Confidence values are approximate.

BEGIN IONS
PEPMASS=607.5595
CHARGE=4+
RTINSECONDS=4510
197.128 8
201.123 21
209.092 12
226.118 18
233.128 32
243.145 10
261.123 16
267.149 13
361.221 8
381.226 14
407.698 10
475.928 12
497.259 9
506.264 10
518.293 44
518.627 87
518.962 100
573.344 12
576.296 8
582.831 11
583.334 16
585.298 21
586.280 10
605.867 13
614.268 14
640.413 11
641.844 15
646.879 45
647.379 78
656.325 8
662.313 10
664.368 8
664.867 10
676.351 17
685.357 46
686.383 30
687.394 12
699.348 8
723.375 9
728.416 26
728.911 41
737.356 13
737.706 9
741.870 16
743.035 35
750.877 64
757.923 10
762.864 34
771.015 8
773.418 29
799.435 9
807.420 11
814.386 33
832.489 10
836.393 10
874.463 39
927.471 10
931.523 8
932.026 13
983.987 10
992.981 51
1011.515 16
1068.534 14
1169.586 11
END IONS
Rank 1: SINKPNC[Carbamidomethyl]IMSLTGHTSPVESVR [firm, 99%]
Modifications: carbamidomethylation on C7
Molecular formula: C101H171N31O34S2
Calculated mass: 2426.2046 Da
Precursor error: +1.8 ppm
Explained intensity: 39%
Backbone bonds with an ion: 13 of 21
From protein: Katanin p80 WD40 repeat-containing subunit B1 (KATNB1, Q9BVA0)
Location: 49-70
Taxon: Homo sapiens
Peak identities: 361.221 (y3 +SVR); 686.383 (y6 +PVE); 773.418 (y7 +S); 874.463 (y8 +T); 1011.515 (y9 +H); 506.264 (y9^2+); 1068.534 (y10 +G); 1169.586 (y11 +T); 585.298 (y11^2+); 641.844 (y12^2+ +L); 685.357 (y13^2+ +S); 750.877 (y14^2+ +M); 807.420 (y15^2+ +I); 992.981 (y18^2+ +PNC[Carbamidomethyl]); 743.035 (y20^3+ +NK); 201.123 (b2 +SI); 814.386 (b7); 407.698 (b7^2+); 927.471 (b8 +I); 497.259 (y9-H2O^2+); 576.296 (y11-H2O^2+); 676.351 (y13-H2O^2+); 741.870 (y14-H2O^2+); 983.987 (y18-H2O^2+)

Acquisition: Biological source: Homo sapiens. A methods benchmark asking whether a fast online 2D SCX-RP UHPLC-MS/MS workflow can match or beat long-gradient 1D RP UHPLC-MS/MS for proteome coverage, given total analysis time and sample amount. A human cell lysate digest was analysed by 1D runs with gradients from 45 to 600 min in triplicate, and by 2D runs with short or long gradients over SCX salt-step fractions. Recorded for this sample: run type: fraction series; material: cell lysate tryptic digest; method: 2D SCX-RP UHPLC-MS/MS, long gradients; fraction: SCX 500 mM salt step. Fragmented using HCD.